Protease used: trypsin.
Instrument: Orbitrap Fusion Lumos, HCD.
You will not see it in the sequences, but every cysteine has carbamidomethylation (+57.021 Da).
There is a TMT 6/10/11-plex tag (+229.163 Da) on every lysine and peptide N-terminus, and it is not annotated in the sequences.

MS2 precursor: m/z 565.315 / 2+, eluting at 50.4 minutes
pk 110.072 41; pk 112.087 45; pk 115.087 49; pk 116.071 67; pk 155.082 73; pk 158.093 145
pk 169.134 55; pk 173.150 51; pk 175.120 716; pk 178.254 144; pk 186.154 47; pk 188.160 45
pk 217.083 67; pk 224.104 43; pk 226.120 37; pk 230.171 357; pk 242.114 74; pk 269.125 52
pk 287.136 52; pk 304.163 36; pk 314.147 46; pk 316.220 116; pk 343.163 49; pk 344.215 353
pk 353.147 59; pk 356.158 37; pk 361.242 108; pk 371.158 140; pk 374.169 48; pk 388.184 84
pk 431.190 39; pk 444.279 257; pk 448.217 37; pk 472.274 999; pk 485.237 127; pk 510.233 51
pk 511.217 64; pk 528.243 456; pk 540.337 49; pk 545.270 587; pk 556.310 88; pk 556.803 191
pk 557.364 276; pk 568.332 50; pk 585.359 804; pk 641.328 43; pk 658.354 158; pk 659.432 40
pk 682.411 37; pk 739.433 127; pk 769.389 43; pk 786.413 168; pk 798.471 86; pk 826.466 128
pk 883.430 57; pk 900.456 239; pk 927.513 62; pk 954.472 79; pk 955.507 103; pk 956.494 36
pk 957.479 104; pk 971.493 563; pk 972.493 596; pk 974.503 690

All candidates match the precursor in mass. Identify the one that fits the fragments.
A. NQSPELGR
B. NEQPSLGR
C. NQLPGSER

Option C. Ion matches (b and y): 6 for A, 4 for B and 13 for C.

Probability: 0.99
Fragment assignments: b2 472.27, b3 585.36, y1 175.12, y5 545.27, y5-NH3 528.24, intact tag 230.17, b1 344.22, a3 557.36, a2 444.28, parent-NH3++ 556.80, y7 786.41, y6 658.35, y1-NH3 158.09, int PGSE 371.16, b6 826.47, b5 739.43, a1 316.22, b7 955.51, parent-H2O++ 556.31, a6 798.47, int PGS 242.11, int PG 155.08, int SE 217.08, a7 927.51, y2-NH3 287.14, b3-NH3 568.33, y3-NH3 374.17, immonium R-NH3 112.09, y7-NH3 769.39, int PGS-H2O 224.10, y6-NH3 641.33, y4-NH3 431.19, y4 448.22, b4 682.41, y2 304.16